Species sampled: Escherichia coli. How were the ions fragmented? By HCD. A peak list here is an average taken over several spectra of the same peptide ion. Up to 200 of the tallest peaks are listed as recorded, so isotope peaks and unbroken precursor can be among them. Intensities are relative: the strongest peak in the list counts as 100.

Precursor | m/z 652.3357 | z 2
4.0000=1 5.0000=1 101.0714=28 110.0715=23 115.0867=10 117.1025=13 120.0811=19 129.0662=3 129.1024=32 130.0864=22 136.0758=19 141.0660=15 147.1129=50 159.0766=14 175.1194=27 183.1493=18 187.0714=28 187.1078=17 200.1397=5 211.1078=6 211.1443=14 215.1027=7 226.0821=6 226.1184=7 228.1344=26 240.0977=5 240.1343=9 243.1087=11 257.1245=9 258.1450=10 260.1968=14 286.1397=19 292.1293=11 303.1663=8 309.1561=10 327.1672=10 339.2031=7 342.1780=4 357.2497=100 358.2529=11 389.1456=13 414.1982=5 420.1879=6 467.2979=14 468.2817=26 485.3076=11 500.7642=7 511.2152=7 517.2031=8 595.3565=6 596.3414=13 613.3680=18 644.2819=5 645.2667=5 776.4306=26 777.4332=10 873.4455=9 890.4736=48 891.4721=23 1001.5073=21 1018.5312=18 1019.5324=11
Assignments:
147.11: y1
260.20: y2
357.25: y3
485.31: y4
613.37: y5
776.43: y6
890.47: y7
1018.53: y8
187.07: b2
286.14: b3
414.20: b4
129.10: y1-18
130.09: y1-17
467.30: y4-18
468.28: y4-17
596.34: y5-17
873.45: y7-17
1001.51: y8-17
511.22: b5-17
159.08: a2
258.15: a3
183.15: internal-PL-28
187.11: internal-DV-28
200.14: internal-VQ-28
211.14: internal-PL
215.10: internal-DV
226.12: internal-QP
228.13: internal-VQ
243.11: internal-QN
257.12: internal-QQ
292.13: internal-YQ
339.20: internal-QPL
342.18: internal-VQN
420.19: internal-YQQ
101.07: immonium Q
136.08: immonium Y
358.25: y3 isotope
777.43: y6 isotope
891.47: y7 isotope
1019.53: y8 isotope
Best hit: ADVQNYQQPLK
Assignment confidence: very high
Modified residues: none
Protein match: Uncharacterized protein YuaY (yuaY, Q9JMR6)
Protein's organism: Escherichia coli
Order taken from the database: A1-D2